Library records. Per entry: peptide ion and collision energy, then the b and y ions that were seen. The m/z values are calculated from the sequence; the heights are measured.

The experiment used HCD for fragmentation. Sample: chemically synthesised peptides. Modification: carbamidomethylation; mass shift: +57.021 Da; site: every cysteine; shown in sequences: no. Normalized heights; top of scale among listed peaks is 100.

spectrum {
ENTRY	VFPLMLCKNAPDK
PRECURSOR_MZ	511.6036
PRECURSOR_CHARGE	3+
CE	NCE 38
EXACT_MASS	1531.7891
m/z,Abund,Ion
359.193,100,y3
832.398,75,y7
945.482,64,y8
1076.523,62,y9
544.273,50,y5
538.765,44,y9²⁺
430.230,43,y4
147.113,42,y1
672.367,38,y6
247.144,36,b2
643.833,32,y11²⁺
262.140,25,y2
595.307,24,y10²⁺
473.245,23,y8²⁺
1189.607,18,y10
416.703,16,y7²⁺
717.368,3,y12²⁺
344.197,2,b3
}

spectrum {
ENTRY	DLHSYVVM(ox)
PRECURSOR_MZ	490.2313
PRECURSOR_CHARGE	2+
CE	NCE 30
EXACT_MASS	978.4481
m/z,Abund,Ion
166.053,100,y1
715.341,49,b6
265.122,31,y2
616.273,23,b5
366.177,16,b3
453.209,15,b4
814.409,14,b7
229.118,1,b2
}

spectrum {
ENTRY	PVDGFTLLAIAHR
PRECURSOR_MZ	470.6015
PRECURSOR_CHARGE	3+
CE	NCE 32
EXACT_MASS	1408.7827
m/z,Abund,Ion
567.336,100,y5
496.299,49,y4
383.215,48,y3
680.420,42,y6
617.293,20,b6
175.119,17,y1
516.245,17,b5
730.377,17,b7
793.504,9,y7
248.653,8,y4²⁺
284.172,7,y5²⁺
312.155,7,b3
312.178,7,y2
340.714,7,y6²⁺
369.177,7,b4
197.128,6,b2
894.552,6,y8
192.111,3,y3²⁺
607.338,3,y11²⁺
843.461,3,b8
447.780,2,y8²⁺
914.498,2,b9
156.593,1,y2²⁺
549.825,1,y10²⁺
656.872,1,y12²⁺
}

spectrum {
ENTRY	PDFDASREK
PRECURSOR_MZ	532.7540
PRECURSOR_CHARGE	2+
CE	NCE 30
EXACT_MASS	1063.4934
m/z,Abund,Ion
852.421,100,y7
213.087,92,b2
967.448,79,y8
590.326,54,y5
705.353,49,y6
426.714,44,y7²⁺
475.182,21,b4
484.228,21,y8²⁺
519.289,19,y4
360.155,14,b3
918.395,6,b8
147.113,5,y1
432.257,3,y3
459.701,3,b8²⁺
546.219,3,b5
295.666,2,y5²⁺
353.180,2,y6²⁺
789.353,2,b7
276.155,1,y2
}

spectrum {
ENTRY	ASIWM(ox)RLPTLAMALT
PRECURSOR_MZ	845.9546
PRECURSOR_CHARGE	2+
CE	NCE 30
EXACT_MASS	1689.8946
m/z,Abund,Ion
628.845,100,b11²⁺
593.326,49,b10²⁺
874.460,28,b7
1256.682,25,b11
233.150,21,y2
694.365,20,b12²⁺
536.784,16,b9²⁺
729.883,14,b13²⁺
1185.645,12,b10
1458.760,12,b13
1387.723,10,b12
1072.561,8,b9
761.376,6,b6
120.066,4,y1
458.240,4,b4
435.227,3,y4
437.734,3,b7²⁺
817.449,3,y8
1086.634,3,y10
159.076,2,b2
272.160,2,b3
304.187,2,y3
486.260,2,b8²⁺
506.264,2,y5
786.425,2,b14²⁺
1233.669,2,y11
}

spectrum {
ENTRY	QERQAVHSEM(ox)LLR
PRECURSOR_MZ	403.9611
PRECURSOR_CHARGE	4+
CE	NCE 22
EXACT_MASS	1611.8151
m/z,Abund,Ion
288.203,100,y2
401.287,87,y3
495.593,45,y12³⁺
175.119,29,y1
548.323,23,y4
451.232,19,y7²⁺
452.579,19,y11³⁺
606.775,19,b10²⁺
500.766,16,y8²⁺
355.841,13,b9³⁺
536.284,13,y9²⁺
764.397,13,y6
382.702,10,y6²⁺
404.852,10,b10³⁺
425.220,10,b7²⁺
274.665,6,y4²⁺
414.210,6,b3
712.374,6,b6
542.268,3,b4
}

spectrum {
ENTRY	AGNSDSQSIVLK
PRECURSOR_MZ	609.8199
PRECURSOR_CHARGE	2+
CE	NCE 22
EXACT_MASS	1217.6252
m/z,Abund,Ion
889.499,100,y8
774.472,89,y7
976.531,84,y9
545.791,76,y10²⁺
359.265,71,y3
260.197,67,y2
147.113,48,y1
243.109,41,b3
559.381,41,y5
330.141,40,b4
445.168,39,b5
574.301,34,y11²⁺
687.440,29,y6
959.443,26,b10
1072.527,21,b11
472.349,15,y4
860.374,15,b9
129.066,12,b2
532.200,10,b6
660.258,9,b7
1090.574,8,y10
747.290,6,b8
488.769,5,y9²⁺
1147.595,4,y11
}

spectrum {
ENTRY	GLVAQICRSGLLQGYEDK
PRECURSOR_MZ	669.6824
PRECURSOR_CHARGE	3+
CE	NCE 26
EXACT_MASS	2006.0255
m/z,Abund,Ion
869.433,100,y15²⁺
833.914,44,y14²⁺
918.967,43,y16²⁺
769.885,33,y13²⁺
713.343,26,y12²⁺
270.181,24,b3
171.113,22,b2
852.410,15,y7
611.267,14,y5
739.326,12,y6
341.218,7,b4
262.140,6,y2
1155.630,5,b11
633.328,4,y11²⁺
1042.546,4,b10
426.709,3,y7²⁺
469.277,3,b5
521.777,3,b10²⁺
578.319,3,b11²⁺
147.113,2,y1
391.182,2,y3
554.246,2,y4
582.361,2,b6
965.494,2,y8
985.525,2,b9
1109.547,2,y10
493.266,1,b9²⁺
634.861,1,b12²⁺
1022.515,1,y9
1268.714,1,b12
}

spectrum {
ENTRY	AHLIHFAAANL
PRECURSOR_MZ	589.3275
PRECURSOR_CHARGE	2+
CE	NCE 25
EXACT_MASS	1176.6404
m/z,Abund,Ion
523.780,100,b10²⁺
466.759,54,b9²⁺
932.510,52,b9
431.240,48,b8²⁺
246.145,41,y2
209.103,33,b2
861.473,28,b8
790.436,20,b7
322.187,19,b3
395.722,19,b7²⁺
969.552,17,y9
719.399,15,b6
1046.553,15,b10
572.330,13,b5
317.182,7,y3
360.203,7,b6²⁺
435.271,7,b4
856.468,7,y8
132.102,6,y1
388.219,6,y4
743.383,6,y7
459.256,4,y5
}

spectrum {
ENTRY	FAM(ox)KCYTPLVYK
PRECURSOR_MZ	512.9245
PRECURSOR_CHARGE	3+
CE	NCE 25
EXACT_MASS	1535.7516
m/z,Abund,Ion
619.381,100,y5
659.830,29,y10²⁺
310.194,25,y5²⁺
695.349,25,y11²⁺
459.696,24,b7²⁺
720.429,11,y6
219.113,10,b2
409.245,8,y3
918.385,8,b7
817.337,7,b6
409.172,5,b6²⁺
522.329,5,y4
147.113,4,y1
360.718,4,y6²⁺
586.313,4,y9²⁺
366.148,3,b3
508.222,3,b8²⁺
654.274,3,b5
883.492,3,y7
1043.523,3,y8
327.641,2,b5²⁺
494.243,2,b4
564.764,2,b9²⁺
614.299,1,b10²⁺
}